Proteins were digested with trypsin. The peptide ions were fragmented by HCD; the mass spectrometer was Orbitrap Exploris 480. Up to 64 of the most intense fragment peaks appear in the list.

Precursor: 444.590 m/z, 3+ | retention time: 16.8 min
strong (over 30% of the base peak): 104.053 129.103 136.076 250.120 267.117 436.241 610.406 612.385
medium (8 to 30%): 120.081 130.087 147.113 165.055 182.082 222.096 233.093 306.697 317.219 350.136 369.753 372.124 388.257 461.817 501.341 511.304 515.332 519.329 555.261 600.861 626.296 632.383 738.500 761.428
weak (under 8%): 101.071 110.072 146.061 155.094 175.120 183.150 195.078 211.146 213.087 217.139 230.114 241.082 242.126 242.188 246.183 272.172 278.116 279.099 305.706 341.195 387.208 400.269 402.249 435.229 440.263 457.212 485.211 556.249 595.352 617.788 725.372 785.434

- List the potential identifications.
  #1 MYDALKPIKPR, probability 99%

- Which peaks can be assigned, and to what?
  175.120 is y1+; 272.172 is y2+; 400.269 is y3+; 610.406 is y5+; 305.706 is y5++; 738.500 is y6+; 369.753 is y6++; 461.817 is y8++; 519.329 is y9++; 600.861 is y10++; 267.117 is a2+; 350.136 is internal YDA; 104.053 is immonium M; 136.076 is immonium Y

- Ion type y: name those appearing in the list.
  y1, y2, y3, y5, y6, y8, y9 and y10.